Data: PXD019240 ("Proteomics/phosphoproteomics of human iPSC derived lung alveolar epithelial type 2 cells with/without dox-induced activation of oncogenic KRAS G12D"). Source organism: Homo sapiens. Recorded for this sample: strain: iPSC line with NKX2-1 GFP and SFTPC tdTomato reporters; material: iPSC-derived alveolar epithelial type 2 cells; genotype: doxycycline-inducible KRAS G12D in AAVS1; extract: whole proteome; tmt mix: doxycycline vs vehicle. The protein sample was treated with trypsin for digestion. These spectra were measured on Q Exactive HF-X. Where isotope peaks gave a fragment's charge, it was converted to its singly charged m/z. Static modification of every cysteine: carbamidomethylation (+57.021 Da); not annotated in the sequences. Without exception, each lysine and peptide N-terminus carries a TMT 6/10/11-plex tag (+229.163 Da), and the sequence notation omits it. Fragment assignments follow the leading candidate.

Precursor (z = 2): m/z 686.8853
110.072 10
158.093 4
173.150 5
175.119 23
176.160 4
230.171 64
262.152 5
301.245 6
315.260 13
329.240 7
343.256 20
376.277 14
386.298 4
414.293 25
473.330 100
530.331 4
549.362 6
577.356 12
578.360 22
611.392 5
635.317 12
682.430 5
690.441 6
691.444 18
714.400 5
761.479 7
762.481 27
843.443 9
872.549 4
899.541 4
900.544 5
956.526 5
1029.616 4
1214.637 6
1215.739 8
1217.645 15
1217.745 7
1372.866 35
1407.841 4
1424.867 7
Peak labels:
m/z 175.12: y1
m/z 530.33: y4
m/z 329.24: b1
m/z 714.40: b4
m/z 843.44: b5
m/z 956.53: b6
m/z 158.09: y1-NH3
m/z 301.25: a1
m/z 230.17: tag ion
Peptide matches:
1) VQQEELLER - 90%
Chemical formula: C56[13C]4H102N15[15N]O20
Theoretical neutral mass: 1371.7561 Da
Matched intensity: 23%
Bonds covered: 5 of 8
From protein: Ras association domain-containing protein 10 (RASSF10, A6NK89)
Neutral mass: 1371.756 Da